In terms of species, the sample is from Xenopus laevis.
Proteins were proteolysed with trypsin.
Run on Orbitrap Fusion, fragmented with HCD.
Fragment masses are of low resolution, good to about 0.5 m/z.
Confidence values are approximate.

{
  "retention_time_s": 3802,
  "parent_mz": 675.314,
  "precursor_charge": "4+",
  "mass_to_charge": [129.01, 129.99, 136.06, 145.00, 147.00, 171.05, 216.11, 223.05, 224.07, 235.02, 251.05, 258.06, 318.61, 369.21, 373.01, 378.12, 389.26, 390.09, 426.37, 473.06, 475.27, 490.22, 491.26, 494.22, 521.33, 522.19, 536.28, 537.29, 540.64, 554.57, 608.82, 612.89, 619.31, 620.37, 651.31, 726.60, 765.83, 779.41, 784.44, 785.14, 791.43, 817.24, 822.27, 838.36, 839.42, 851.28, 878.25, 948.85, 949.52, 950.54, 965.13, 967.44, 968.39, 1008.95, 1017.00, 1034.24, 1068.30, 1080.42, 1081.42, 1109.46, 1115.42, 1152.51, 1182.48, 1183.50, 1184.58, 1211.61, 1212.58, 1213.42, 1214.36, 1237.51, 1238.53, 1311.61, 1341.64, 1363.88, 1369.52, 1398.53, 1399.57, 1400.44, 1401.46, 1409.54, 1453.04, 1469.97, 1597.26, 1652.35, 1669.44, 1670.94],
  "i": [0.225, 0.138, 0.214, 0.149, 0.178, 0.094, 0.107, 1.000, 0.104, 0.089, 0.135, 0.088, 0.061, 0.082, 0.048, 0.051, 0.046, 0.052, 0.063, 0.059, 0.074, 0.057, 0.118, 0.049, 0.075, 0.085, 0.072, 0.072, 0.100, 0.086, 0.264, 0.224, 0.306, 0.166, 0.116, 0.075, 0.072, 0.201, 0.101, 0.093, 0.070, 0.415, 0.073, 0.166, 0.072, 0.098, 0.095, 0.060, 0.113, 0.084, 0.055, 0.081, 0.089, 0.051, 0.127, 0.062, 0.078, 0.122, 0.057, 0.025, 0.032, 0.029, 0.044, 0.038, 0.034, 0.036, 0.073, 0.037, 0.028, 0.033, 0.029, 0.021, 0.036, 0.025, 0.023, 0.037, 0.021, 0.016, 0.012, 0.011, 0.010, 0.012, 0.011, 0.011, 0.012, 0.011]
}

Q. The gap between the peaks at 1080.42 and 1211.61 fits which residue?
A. The interval measures 131.19 and matches methionine (M), residue mass 131.04.

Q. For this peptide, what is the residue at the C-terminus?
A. K, that is, lysine.

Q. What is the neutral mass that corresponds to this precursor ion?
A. With 1.00728 as the proton mass, (m/z − 1.00728) × 4 = 2697.227 Da.

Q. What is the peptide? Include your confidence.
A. SYPGVMHNTNQEEMMAVKDFLEK, 0.99

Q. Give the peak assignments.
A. 223.05 [a2] | 129.01 [y1-H2O] | 136.06 [imm(Y)] | 779.41 [y6] | 147.00 [y1] | 251.05 [b2] | 1080.42 [y9] | 651.31 [y5] | 949.52 [y8] | 784.44 [y20+++] | 258.06 [y2-H2O] | 950.54 [y8 isotope] | 475.27 [y8++] | 536.28 [y4] | 1081.42 [y9 isotope] | 390.09 [y6++] | 494.22 [b9++] | 389.26 [y3] | 1211.61 [y10]

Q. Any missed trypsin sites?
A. Cleavage did not occur after K18; the total is 1.

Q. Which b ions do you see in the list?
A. b2 and b9.

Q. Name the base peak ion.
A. m/z 223.05 is due to a2, that is, the first 2 residues (SY), charge 1+, minus CO.

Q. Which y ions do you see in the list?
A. y1, y3, y4, y5, y6, y8, y9, y10 and y20.